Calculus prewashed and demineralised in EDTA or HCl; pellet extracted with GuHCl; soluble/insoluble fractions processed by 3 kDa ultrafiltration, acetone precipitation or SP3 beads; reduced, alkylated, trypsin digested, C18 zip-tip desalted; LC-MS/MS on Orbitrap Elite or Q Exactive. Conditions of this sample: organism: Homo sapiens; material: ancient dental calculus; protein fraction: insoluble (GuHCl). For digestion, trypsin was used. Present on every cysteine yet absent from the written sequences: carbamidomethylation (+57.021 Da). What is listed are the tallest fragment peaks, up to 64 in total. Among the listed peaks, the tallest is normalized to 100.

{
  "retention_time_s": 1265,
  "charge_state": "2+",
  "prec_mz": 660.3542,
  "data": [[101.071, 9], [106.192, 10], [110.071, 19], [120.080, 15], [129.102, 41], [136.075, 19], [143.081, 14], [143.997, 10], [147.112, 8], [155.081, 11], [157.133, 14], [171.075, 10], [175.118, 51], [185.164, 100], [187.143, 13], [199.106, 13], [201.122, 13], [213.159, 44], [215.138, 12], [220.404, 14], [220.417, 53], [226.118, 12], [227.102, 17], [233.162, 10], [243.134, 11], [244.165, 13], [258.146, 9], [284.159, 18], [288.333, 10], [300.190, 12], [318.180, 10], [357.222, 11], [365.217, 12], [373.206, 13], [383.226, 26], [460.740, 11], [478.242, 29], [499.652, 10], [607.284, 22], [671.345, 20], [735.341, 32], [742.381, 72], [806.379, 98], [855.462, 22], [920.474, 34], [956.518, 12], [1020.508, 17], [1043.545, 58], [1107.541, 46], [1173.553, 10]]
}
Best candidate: LVSTIAQEGM[Oxidation]VR
Confidence: high
Not ruled out: none close
Modifications: oxidation on M10
Calculated mass: 1318.6915 Da
Error: +1.8 ppm
Bond coverage: 7 of 11
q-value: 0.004
Neutral mass: 1318.694 Da
Labelled peaks: {"immonium Q": 101.071, "y1": 175.118, "a2": 185.164, "internal-TI-28": 187.143, "b2": 213.159, "internal-TI": 215.138, "b3": 300.190, "y3-64": 357.222, "internal-STIA": 373.206, "b4-18": 383.226, "y4": 478.242, "y5": 607.284, "y6-64": 671.345, "y6": 735.341, "y7-64": 742.381, "y7": 806.379, "y8-64": 855.462, "y9-64": 956.518, "y9": 1020.508, "y10-64": 1043.545, "y10": 1107.541}